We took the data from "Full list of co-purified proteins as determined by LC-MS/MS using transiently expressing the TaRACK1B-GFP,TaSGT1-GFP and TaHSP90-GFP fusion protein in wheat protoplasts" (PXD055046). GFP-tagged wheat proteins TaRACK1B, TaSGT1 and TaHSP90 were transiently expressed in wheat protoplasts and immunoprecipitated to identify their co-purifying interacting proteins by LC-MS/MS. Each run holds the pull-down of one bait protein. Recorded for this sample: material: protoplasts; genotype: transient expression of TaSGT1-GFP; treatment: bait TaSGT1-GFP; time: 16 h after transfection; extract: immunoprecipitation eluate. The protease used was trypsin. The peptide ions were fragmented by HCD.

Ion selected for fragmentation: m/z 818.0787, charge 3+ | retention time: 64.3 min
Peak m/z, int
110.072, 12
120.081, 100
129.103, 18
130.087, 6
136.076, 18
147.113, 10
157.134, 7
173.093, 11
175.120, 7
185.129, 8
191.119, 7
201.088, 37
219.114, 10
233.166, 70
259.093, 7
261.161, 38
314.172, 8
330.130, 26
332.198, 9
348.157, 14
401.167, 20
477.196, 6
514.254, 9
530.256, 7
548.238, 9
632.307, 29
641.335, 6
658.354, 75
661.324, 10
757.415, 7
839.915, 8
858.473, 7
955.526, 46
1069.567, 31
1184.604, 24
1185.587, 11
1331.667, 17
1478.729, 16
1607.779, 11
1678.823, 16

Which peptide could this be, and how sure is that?
IFAEEAIAEFFDNPTVPREEK
How sure: high

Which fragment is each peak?
imm(F) = 120.08, y1-H2O = 129.10, y1-NH3 = 130.09, y1 = 147.11, internal-AI-CO = 157.13, internal-AE-CO = 173.09, internal-AI = 185.13, internal-FA-CO = 191.12, internal-AE = 201.09, internal-FA = 219.11, a2 = 233.17, internal-EE = 259.09, b2 = 261.16, internal-EAI = 314.17, internal-AEE = 330.13, b3 = 332.20, internal-FAE = 348.16, internal-AEEA = 401.17, y5-NH3 = 641.34, y5 = 658.35, b6 = 661.32, y6 = 757.42, y14^2 = 839.92, y7 = 858.47, y8 = 955.53, y9 = 1069.57, y10 = 1184.60, y11 = 1331.67, y12 = 1478.73, y13 = 1607.78, y14 = 1678.82

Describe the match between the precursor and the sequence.
The theoretical value, m/z 818.0725, yields a relative error of +7.5 ppm.